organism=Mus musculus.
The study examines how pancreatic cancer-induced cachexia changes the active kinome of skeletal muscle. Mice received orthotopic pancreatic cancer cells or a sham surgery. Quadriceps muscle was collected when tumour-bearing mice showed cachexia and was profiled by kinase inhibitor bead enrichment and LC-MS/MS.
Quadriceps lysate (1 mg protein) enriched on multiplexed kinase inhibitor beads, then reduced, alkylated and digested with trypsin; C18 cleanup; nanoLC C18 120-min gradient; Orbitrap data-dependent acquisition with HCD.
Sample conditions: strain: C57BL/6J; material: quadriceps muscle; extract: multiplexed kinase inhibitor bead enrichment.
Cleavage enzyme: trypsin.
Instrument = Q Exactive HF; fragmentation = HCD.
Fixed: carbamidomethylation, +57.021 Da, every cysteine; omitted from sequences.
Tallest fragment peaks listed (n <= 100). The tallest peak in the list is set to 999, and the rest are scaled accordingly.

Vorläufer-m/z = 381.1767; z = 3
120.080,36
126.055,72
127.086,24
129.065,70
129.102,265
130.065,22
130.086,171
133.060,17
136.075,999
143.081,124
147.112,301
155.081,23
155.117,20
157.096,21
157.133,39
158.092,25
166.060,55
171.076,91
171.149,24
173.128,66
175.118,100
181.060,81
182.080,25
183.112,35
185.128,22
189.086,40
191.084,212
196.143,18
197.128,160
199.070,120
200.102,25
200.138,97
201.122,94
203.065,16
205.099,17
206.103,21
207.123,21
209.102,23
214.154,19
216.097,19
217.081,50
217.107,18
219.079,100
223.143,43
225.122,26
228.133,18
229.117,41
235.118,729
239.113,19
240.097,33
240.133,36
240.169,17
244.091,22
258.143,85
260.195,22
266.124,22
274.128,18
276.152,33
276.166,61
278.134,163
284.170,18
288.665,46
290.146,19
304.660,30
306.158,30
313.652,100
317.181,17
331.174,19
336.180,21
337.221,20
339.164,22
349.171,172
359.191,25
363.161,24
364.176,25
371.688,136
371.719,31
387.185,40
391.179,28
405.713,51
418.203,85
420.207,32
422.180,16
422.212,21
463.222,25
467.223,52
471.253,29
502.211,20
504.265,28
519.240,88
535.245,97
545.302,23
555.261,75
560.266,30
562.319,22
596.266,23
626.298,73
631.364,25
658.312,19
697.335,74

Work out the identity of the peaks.
175.118 y1 | 290.146 y2 | 418.203 y3 | 555.261 y4 | 278.134 y4(2+) | 626.298 y5 | 313.652 y5(2+) | 697.335 y6 | 349.171 y6(2+) | 405.713 y7(2+) | 463.222 y8(2+) | 217.081 b2 | 158.092 y1-NH3 | 199.070 b2-H2O | 189.086 a2

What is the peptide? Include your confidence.
1. ESDLAAHQDR [confident]

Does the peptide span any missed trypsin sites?
No, none.

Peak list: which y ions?
y1, y2, y3, y4, y5, y6, y7 and y8.

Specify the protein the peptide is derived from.
Alpha-actinin-1 (Actn1, Q7TPR4), residues 441 to 450; the same sequence is also encoded elsewhere (other genes: 3).

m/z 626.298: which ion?
The peak at m/z 626.298 is y5: the last 5 residues (AHQDR), charge 1+.